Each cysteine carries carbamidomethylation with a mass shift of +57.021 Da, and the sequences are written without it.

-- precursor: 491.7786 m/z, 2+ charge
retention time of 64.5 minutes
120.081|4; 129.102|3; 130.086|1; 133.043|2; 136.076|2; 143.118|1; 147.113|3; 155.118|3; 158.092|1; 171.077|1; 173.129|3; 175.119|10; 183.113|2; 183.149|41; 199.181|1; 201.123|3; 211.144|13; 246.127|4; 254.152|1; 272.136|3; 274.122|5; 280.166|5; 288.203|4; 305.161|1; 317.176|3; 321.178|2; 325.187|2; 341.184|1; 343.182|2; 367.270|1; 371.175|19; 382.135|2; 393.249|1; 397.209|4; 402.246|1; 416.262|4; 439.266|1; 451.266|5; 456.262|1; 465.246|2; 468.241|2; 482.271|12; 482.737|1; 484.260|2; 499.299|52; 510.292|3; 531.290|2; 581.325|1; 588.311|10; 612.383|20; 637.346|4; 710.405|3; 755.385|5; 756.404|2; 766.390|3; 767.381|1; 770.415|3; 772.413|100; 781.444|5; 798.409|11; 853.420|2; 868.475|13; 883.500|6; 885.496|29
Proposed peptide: PICIPINR
ID confidence: 99%
PTMs: only the fixed ones
Chemical formula: C43H75N13O11S
Calculated mass: 981.5430 Da
Error: -0.3 ppm
Protein: DUF4773 domain-containing protein (g.30319, A0A1B6H059)
Measured neutral mass: 981.543 Da
Order not shown by the fragments: I6-N7
Peak annotations:
175.119 y1
402.246 y3
499.299 y4
612.383 y5
772.413 y6
885.496 y7
211.144 b2
371.175 b3
484.260 b4
158.092 y1-NH3
272.136 y2-NH3
482.271 y4-NH3
755.385 y6-NH3
868.475 y7-NH3
183.149 a2
343.182 a3
456.262 a4
246.127 internal IC-CO
274.122 internal IC
325.187 internal PIN
133.043 imm C(cam)

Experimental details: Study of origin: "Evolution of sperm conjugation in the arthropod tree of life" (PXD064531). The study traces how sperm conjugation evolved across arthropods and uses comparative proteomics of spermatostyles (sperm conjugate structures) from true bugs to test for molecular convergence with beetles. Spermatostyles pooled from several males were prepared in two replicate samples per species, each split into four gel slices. Experimental condition: organism: Cuerna striata; material: spermatostyles (pooled from several males); extract: SDS-PAGE gel slice, in-gel tryptic digest; fraction: gel slice 2. Digestion protease: trypsin. The peptides were measured on Orbitrap Fusion Lumos.